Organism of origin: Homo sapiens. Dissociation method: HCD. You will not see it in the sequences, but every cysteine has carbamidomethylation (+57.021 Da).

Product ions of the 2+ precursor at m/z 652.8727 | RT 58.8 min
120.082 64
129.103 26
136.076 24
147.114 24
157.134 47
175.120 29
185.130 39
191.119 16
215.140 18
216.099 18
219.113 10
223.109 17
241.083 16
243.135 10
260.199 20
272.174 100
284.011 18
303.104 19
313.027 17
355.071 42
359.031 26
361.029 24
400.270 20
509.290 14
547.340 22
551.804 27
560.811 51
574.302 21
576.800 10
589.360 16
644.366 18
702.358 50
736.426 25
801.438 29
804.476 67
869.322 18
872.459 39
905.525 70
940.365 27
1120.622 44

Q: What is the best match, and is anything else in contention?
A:
  ALSQTGSLFKPR - 99%

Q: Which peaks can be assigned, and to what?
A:
immonium F	120.08
a2+	157.13
y1+	175.12
b2+	185.13
int. SQ	216.10
y2+	272.17
y3+	400.27
y4+	547.34
y10-H2O++	551.80
y10++	560.81
precursor-NH3++	644.37
y7+	804.48
y8+	905.53
y10+	1120.62

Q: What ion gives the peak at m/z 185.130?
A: The ion at m/z 185.130 is b2+, corresponding to the first 2 residues (AL), charge 1+.